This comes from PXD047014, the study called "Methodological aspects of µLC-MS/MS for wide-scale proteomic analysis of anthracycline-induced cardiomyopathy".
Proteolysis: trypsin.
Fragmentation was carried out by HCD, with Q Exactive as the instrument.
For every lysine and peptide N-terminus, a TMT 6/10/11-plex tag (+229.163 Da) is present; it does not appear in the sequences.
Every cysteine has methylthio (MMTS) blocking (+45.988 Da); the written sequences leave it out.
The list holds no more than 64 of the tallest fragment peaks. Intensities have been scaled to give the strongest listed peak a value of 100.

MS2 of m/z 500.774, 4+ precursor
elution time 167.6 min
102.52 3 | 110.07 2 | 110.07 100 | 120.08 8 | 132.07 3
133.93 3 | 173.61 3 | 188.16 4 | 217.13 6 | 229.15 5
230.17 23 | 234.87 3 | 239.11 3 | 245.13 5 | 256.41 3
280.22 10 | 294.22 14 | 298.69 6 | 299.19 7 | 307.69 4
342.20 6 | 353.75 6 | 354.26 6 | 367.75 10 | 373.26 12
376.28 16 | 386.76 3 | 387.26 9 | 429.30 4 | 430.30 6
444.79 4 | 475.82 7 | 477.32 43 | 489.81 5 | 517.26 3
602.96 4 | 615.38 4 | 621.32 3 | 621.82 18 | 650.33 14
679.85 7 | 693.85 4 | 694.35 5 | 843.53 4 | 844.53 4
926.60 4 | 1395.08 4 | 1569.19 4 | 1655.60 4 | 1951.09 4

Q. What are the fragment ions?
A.
  110.07 immonium H
  477.32 y(2)
  230.17 whole tag
  621.82 b(6) 2+
  376.28 y(1)
  294.22 b(1) 2+
  650.33 b(7) 2+
  367.75 b(2) 2+
  120.08 immonium F
  298.69 y(3)-H2O 2+
  342.20 y(4)-H2O 2+
  217.13 internal FP-CO
  694.35 b(8) 2+ M+1
  489.81 b(4) 2+
  245.13 internal FP
  307.69 y(3) 2+
  693.85 b(8) 2+
  239.11 internal HT

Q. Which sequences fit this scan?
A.
1. KFPFCDGSHTK - high

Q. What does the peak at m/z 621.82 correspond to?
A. Identity of m/z 621.82: b(6) 2+ - the first 6 residues (KFPFCD), charge 2+.

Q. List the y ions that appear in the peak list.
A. y1, y2 and y3.

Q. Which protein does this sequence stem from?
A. CDGSH iron sulfur domain 1 (CISD1, G1SIP6), residues 79 to 89.

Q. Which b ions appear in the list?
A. b1, b2, b4, b6, b7 and b8.